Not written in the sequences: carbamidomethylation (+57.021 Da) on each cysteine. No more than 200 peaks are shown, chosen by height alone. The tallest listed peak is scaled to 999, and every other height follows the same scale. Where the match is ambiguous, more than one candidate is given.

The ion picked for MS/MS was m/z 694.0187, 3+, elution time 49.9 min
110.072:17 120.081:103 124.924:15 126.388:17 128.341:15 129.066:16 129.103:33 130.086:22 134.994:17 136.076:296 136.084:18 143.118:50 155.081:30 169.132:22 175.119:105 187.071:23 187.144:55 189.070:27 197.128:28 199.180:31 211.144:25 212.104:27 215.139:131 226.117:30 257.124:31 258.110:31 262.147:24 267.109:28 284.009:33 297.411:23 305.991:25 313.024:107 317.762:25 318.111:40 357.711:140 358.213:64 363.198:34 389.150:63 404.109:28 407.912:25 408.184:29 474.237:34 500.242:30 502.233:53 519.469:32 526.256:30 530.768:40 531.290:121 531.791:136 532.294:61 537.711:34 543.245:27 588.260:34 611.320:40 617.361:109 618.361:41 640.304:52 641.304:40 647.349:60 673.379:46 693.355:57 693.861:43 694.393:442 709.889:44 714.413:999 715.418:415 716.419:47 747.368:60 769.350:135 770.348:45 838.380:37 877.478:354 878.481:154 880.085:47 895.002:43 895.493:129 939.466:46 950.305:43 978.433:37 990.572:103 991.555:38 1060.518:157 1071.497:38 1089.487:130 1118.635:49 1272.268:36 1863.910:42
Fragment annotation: 175.119 -> y1 +R, 617.361 -> y5, 714.413 -> y6 +P, 357.711 -> y6(2+), 877.478 -> y7 +Y, 990.572 -> y8 +L, 189.070 -> b2 +MG, 318.111 -> b3 +E, 389.150 -> b4 +A, 502.233 -> b5 +I, 1089.487 -> b10, 474.237 -> a5, 187.071 -> internal GE, 257.124 -> internal QQ, 258.110 -> internal GEA, 136.076 -> imm(Y), 358.213 -> y6(2+) 13C, 618.361 -> y5 13C, 715.418 -> y6 13C, 716.419 -> y6 13C2, 878.481 -> y7 13C
Top candidate: MGEAIETTQQLYPSLLER as its M+1 isotope (prob. 0.90)
Monoisotopic mass: 2078.0354 Da | Matched intensity: 49%

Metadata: The sample was prepared from Homo sapiens. Peptides were produced with trypsin as the protease. For these spectra the fragmentation method was HCD.